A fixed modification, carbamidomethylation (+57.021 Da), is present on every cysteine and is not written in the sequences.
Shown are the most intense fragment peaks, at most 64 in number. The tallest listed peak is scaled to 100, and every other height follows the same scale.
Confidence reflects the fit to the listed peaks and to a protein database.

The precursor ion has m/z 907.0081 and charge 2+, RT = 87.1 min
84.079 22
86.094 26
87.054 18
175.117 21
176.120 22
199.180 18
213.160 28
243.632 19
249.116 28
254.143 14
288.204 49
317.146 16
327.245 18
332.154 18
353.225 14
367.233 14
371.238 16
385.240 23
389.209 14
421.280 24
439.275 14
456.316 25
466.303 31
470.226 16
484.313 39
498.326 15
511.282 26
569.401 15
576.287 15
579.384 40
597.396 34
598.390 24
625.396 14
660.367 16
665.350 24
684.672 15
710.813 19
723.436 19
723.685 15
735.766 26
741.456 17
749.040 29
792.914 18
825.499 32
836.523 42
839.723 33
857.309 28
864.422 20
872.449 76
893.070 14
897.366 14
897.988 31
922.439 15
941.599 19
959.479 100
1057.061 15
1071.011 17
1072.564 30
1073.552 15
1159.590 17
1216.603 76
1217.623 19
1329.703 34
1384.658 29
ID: VIGTLLGSISPDGTVDIR, probability 99%
PTMs: none; Formula: C79H137N21O27; Precursor mass error: +1.3 ppm; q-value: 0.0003; Source protein: Eukaryotic translation initiation factor 3 subunit F (L484_026379, W9RL72); Residues: 41-58; Neutral mass: 1812.002 Da
Fragment annotation:
84.079 22 unassigned
86.094 26 unassigned
87.054 18 unassigned
175.117 21 y1
176.120 22 unassigned
199.180 18 unassigned
213.160 28 b2
243.632 19 unassigned
249.116 28 unassigned
254.143 14 unassigned
288.204 49 y2
317.146 16 unassigned
327.245 18 unassigned
332.154 18 unassigned
353.225 14 unassigned
367.233 14 unassigned
371.238 16 unassigned
385.240 23 unassigned
389.209 14 unassigned
421.280 24 unassigned
439.275 14 unassigned
456.316 25 a5
466.303 31 b5-18
470.226 16 internal PDGTV
484.313 39 b5
498.326 15 unassigned
511.282 26 unassigned
569.401 15 a6
576.287 15 unassigned
579.384 40 b6-18
597.396 34 b6
598.390 24 unassigned
625.396 14 unassigned
660.367 16 y6
665.350 24 y13^2+
684.672 15 unassigned
710.813 19 unassigned
723.436 19 b8-18
723.685 15 unassigned
735.766 26 unassigned
741.456 17 b8
749.040 29 unassigned
792.914 18 unassigned
825.499 32 unassigned
836.523 42 b9-18
839.723 33 unassigned
857.309 28 unassigned
864.422 20 unassigned
872.449 76 y8
893.070 14 unassigned
897.366 14 unassigned
897.988 31 unassigned
922.439 15 unassigned
941.599 19 unassigned
959.479 100 y9
1057.061 15 unassigned
1071.011 17 unassigned
1072.564 30 y10
1073.552 15 unassigned
1159.590 17 y11
1216.603 76 unassigned
1217.623 19 unassigned
1329.703 34 y13
1384.658 29 unassigned

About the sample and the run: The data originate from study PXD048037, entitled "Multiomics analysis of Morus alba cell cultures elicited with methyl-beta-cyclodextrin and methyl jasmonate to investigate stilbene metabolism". The origin of the sample is Morus alba. The sample: material: suspension culture cells; extract: total protein, phenol extraction, tryptic digest. The enzyme used for digestion was trypsin. Spectra from 6550 iFunnel Q-TOF LC/MS, fragmentation method CID.